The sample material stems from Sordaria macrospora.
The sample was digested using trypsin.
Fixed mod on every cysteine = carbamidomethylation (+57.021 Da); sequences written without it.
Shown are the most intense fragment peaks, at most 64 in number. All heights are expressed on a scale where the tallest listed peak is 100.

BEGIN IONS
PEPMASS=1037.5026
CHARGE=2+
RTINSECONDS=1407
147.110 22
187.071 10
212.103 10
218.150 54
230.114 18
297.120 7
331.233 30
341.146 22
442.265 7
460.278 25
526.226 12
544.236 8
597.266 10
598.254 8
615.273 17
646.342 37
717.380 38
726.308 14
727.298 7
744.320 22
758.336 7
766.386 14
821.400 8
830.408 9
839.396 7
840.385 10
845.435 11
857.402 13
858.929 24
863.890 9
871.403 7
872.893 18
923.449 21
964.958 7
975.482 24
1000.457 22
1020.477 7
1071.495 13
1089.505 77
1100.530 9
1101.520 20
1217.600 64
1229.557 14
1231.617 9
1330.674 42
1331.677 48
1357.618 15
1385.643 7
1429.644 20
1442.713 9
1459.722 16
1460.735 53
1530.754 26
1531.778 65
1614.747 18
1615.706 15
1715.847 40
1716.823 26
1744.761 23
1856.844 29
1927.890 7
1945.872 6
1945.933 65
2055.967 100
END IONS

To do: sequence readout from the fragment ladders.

The precursor appears at m/z 1037.5026 with charge 2+; its neutral mass is 2072.991 Da.

y-ion series, C-terminus onward, starting at 19.018 (water plus a proton):
y1 147.110: +128.092 = K
y2 218.150: +71.040 = A
y3 331.233: +113.083 = L/I
y4 460.278: +129.045 = E
y 646.342: +186.064 = perhaps W, or A + D, or E + G (order unknown)
y 717.380: +71.038 = A
y 845.435: +128.055 = Q
y 1089.505: +244.070 = perhaps D + E, or M(+15.99) + P (order unknown)
y 1217.600: +128.095 = K
y 1330.674: +113.074 = L/I
y 1459.722: +129.048 = E
y 1530.754: +71.032 = A
y 1715.847: +185.093 = perhaps A + N, or G + Q (order unknown)
y 1945.933: +230.086 = perhaps E + T (order unknown)
From the final y ion to the full peptide (MH+): 128.06 = perhaps Q, or A + G (order unknown)

b series, read from the N-terminus, beginning at a proton (1.007):
b 230.114: +229.107 = perhaps Q + T (order unknown)
b 544.236: +314.122 = perhaps Q + W (order unknown)
b 615.273: +71.037 = A
b 744.320: +129.047 = E
b 857.402: +113.082 = L/I
b 1100.530: +243.128 = perhaps D + K, or R + S (order unknown)
b 1229.557: +129.027 = E
b 1357.618: +128.061 = Q
b 1856.844: +499.226 = a gap that this step does not resolve
b 1927.890: +71.046 = A
Final b -> MH+ less water: 128.10 = K

Joining the ladders at b 230.114 and y 1945.933: 101.04 = T
Joining the ladders at b 230.114 and y 1715.847: 129.04 = E
Joining the ladders at b 1100.530 and y 1089.505: 115.03 = D

Sequence with mass gaps: [gap 128.06]TE[gap 185.093]AELKDEQA[gap 186.064]ELAK. Mass does not tell L from I, so L stands for either.

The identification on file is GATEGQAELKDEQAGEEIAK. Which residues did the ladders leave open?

The gap of 128.06 is GA, calculated 128.059.
The gap of 185.093 is GQ, calculated 185.080.
The gap of 186.064 is GE, calculated 186.064.
Calculated mass 2072.986 Da; observed 2072.991 Da.

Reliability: 0.99
Peaks accounted for:
y1: 147.110
internal EG: 187.071
b3-H2O: 212.103
y2: 218.150
b3: 230.114
y3: 331.233
b4-H2O: 341.146
y4-H2O: 442.265
y4: 460.278
b6-H2O: 526.226
b6: 544.236
b7-H2O: 597.266
b7-NH3: 598.254
b7: 615.273
y6: 646.342
y7: 717.380
b8-H2O: 726.308
b8-NH3: 727.298
b8: 744.320
y15-NH3++: 821.400
b9-H2O: 839.396
b9-NH3: 840.385
y8: 845.435
b9: 857.402
y18-NH3++: 964.958
y10-H2O: 1071.495
y10: 1089.505
b11: 1100.530
y11: 1217.600
b12: 1229.557
y12: 1330.674
y12 isotope: 1331.677
b13: 1357.618
y13-NH3: 1442.713
y13: 1459.722
y14: 1530.754
b16: 1614.747
y16: 1715.847
b18: 1856.844
b19: 1927.890
y18: 1945.933